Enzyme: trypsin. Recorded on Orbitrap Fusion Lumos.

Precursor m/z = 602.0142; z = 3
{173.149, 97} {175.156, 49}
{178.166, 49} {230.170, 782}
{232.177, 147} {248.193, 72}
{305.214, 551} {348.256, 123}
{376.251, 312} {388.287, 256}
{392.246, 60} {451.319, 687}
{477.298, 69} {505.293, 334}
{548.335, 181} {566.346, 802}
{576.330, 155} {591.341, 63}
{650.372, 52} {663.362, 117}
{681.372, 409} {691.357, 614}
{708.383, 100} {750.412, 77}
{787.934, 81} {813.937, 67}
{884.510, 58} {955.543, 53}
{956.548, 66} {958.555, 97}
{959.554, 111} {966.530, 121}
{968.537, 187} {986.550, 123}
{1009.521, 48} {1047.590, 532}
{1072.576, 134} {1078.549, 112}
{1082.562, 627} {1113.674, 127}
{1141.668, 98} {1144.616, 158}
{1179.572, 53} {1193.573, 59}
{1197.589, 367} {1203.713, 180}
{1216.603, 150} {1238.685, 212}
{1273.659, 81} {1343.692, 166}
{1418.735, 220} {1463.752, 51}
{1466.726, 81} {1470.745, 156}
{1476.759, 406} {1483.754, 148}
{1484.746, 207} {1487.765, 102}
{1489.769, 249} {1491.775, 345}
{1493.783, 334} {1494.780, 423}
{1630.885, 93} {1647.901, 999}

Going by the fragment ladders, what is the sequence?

The 3+ precursor ion, m/z 602.0142, has neutral mass 1803.021 Da.

y fragments, read from the C-terminus, starting with one water and one proton (19.018):
y1 451.319: +432.301 = K(+304.21)
y2 566.346: +115.027 = D
y3 681.372: +115.026 = perhaps D
y4 1113.674: +432.302 = K(+304.21)
Delta mass, final y ion to intact peptide (MH+): 690.35 = a stretch of undetermined residues

The b ions, taken from the N-terminus, build up from a proton (1.007):
b1 376.251: +375.244 = A with the terminal +304.21
b2 505.293: +129.042 = E
b3 576.330: +71.037 = A
b4 691.357: +115.027 = D
b6 1238.685: +547.328 = a mass that would fit D + K(+304.21)
MH+ minus water minus the last b ion: 547.33 = a mass that would fit D + K(+304.21)

Reading, N- to C-terminus: (tmtpro)-AEADK(tmtpro)<gap 115.026>DK(tmtpro) (unresolved stretches are given as masses).

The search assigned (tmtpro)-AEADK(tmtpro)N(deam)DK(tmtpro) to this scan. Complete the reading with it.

The gap of 115.026 is N(deam), calculated 115.027.
Whole peptide: calculated 1803.020 Da, measured 1803.021.

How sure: 99%
Labelled peaks: 451.319 (y1) | 566.346 (y2) | 681.372 (y3) | 1113.674 (y4) | 650.372 (y6++) | 376.251 (b1) | 505.293 (b2) | 576.330 (b3) | 691.357 (b4) | 1238.685 (b6) | 663.362 (y3-H2O) | 348.256 (a1) | 477.298 (a2) | 548.335 (a3) | 305.214 (intact tag)